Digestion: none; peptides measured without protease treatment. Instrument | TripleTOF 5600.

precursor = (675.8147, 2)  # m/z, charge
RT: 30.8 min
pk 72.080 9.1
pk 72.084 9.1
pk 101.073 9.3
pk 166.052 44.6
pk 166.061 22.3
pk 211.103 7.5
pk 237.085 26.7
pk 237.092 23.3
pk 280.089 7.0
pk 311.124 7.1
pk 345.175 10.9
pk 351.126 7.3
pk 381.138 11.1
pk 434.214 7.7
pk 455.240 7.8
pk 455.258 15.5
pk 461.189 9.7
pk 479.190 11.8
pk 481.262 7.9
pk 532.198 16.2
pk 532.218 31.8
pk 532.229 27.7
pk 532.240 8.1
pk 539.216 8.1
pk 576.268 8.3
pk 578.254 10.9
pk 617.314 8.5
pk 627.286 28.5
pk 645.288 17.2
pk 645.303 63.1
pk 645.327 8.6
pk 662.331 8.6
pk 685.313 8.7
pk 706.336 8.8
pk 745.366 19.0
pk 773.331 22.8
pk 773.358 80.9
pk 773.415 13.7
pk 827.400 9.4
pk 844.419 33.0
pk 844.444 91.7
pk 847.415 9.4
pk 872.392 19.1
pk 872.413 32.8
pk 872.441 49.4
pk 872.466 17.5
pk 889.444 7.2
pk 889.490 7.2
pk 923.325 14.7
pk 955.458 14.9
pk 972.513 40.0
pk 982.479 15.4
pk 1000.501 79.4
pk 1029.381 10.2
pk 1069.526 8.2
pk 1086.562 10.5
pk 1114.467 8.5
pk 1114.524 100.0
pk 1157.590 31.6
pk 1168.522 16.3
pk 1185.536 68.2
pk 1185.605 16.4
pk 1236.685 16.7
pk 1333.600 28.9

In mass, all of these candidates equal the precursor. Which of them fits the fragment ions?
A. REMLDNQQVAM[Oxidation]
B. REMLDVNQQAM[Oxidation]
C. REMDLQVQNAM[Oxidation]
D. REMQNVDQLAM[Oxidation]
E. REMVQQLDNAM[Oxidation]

C, i.e. REMDLQVQNAM[Oxidation]. The b and y ion matches total 4 for A, 4 for B, 10 for C, 3 for D and 4 for E.

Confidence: 99%
Ion assignments:
  166.052 y1
  237.092 y2
  479.190 y4
  578.254 y5
  532.218 b4
  645.303 b5
  773.358 b6
  872.441 b7
  1000.501 b8
  1114.524 b9
  627.286 b5-H2O
  982.479 b8-H2O
  1168.522 b10-NH3
  745.366 a6
  72.080 imm(V)